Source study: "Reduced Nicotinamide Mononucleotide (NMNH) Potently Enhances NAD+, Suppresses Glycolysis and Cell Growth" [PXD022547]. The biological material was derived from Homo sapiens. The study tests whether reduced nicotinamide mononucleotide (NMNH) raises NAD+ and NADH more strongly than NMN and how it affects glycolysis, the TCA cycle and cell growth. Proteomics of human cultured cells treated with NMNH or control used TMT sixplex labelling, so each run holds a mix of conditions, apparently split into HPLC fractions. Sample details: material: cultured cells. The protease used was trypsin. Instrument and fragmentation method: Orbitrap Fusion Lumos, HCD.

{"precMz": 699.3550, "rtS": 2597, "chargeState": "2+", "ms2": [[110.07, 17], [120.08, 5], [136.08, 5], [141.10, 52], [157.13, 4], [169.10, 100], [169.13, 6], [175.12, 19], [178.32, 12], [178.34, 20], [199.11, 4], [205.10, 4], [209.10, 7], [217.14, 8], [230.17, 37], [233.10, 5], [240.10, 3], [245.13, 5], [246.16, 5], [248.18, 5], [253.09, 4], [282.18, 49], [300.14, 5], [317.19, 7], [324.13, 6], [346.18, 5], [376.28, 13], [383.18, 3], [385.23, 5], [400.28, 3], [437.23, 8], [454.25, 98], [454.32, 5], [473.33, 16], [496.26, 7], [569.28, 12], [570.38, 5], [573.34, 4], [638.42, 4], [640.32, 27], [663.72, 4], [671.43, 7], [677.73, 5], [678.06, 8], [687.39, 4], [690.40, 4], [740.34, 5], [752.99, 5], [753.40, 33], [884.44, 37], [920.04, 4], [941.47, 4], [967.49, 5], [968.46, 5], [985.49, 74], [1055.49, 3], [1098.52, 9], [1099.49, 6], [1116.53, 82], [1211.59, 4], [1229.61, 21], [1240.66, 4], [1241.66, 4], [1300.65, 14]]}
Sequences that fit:
  PAIMTMLADHAAR 99%
Modified residues: none
Theoretical neutral mass: 1396.6955 Da
Explained intensity: 76%
Bond coverage: 12 of 12
Residues whose order the peaks leave open: none
Labelled peaks:
110.07 → imm(H)
141.10 → a2
169.10 → b2
175.12 → y1
205.10 → int. MT-CO
209.10 → int. HA
217.14 → int. IM-CO
233.10 → int. MT
245.13 → int. IM
246.16 → y2
253.09 → int. DH
282.18 → b3
317.19 → y3
324.13 → int. ADH
346.18 → int. IMT
437.23 → y4-NH3
454.25 → y4
496.26 → b5-H2O
569.28 → y5
640.32 → y6
753.40 → y7
884.44 → y8
967.49 → y9-H2O
968.46 → y9-NH3
985.49 → y9
1098.52 → y10-H2O
1099.49 → y10-NH3
1116.53 → y10
1211.59 → y11-H2O
1229.61 → y11
1300.65 → y12